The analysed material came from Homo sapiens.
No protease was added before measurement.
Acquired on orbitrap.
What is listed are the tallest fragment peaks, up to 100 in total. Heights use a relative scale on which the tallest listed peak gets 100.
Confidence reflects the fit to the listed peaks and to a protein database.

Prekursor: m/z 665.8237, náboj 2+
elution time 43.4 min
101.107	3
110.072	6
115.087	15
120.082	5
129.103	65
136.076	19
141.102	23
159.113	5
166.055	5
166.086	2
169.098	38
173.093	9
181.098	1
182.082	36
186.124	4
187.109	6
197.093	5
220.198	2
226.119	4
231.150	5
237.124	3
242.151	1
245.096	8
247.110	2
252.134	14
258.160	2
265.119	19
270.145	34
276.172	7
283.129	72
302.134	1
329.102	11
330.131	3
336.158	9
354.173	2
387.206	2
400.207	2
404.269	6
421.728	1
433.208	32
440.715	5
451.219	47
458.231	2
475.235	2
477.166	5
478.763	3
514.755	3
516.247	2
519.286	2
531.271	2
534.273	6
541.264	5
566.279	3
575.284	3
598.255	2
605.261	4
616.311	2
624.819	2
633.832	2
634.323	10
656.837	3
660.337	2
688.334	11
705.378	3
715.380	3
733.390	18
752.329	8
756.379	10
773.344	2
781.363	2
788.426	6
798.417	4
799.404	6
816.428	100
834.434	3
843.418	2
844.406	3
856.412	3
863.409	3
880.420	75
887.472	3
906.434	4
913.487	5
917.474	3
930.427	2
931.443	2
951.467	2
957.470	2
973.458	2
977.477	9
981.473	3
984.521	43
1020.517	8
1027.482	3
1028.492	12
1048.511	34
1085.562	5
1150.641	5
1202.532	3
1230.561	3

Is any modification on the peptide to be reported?
Yes, the peptide bears oxidation on M7.

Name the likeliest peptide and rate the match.
KFKDDVM[+15.9949]PATY, firm

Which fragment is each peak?
a1+: 101.107
imm(F): 120.082
imm(Y): 136.076
int(PA-CO): 141.102
int(PA): 169.098
int(AT): 173.093
y1+: 182.082
int(M[+15.9949]P): 245.096
int(VM[+15.9949]): 247.110
int(PAT-H2O): 252.134
b2-H2O+: 258.160
y2-H2O+: 265.119
int(PAT): 270.145
b2+: 276.172
y2+: 283.129
int(DDV): 330.131
y3-H2O+: 336.158
b3+: 404.269
y4-H2O+: 433.208
b7++: 440.715
y4+: 451.219
int(DDVM[+15.9949]): 477.166
b9-NH3++: 516.247
b4+: 519.286
b10-H2O++: 566.279
b10++: 575.284
y5+: 598.255
b5-H2O+: 616.311
b5+: 634.323
b6-H2O+: 715.380
b6+: 733.390
b7-CH4SO+: 816.428
b7-NH3+: 863.409
b7+: 880.420
b8+: 977.477
b9-CH4SO+: 984.521
a9+: 1020.517
b9+: 1048.511
b10-CH4SO+: 1085.562
y10+: 1202.532

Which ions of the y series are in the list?
y1, y2, y4, y5 and y10.